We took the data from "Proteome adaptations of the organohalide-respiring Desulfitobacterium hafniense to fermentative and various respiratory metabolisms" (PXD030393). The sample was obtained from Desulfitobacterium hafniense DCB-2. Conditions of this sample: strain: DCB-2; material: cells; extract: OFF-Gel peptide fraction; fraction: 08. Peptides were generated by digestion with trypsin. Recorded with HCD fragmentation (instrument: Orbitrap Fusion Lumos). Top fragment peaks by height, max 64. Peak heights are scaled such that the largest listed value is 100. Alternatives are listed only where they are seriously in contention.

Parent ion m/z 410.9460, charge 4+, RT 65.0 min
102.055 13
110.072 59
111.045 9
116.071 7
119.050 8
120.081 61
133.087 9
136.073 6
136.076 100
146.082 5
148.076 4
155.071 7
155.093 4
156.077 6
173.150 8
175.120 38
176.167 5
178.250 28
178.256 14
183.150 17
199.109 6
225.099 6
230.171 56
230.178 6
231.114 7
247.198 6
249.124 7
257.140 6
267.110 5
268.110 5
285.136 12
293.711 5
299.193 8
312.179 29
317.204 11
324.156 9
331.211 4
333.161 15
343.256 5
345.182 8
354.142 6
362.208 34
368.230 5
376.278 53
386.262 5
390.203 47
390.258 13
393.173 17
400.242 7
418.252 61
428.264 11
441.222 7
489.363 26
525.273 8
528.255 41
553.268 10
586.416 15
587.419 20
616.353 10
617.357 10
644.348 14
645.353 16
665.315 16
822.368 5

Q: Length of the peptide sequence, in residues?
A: Residue count: 10.

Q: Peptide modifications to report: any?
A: Yes, list a TMT 6/10/11-plex tag on the N-terminus and carbamidomethylation on C1.

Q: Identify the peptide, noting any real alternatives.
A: (tmt)-C(cam)YEFFHSEHR
Confidence: secure, 99%

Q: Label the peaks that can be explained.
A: 102.055 = imm E, 110.072 = imm H, 120.081 = imm F, 136.076 = imm Y, 175.120 = y1, 225.099 = int HS, 230.171 = intact tag, 257.140 = int FH-CO, 267.110 = int EH, 285.136 = int FH, 312.179 = y2, 324.156 = y5-H2O^2, 333.161 = y5^2, 354.142 = int HSE, 362.208 = a1, 390.203 = b1, 441.222 = y3, 525.273 = a2, 528.255 = y4, 553.268 = b2, 665.315 = y5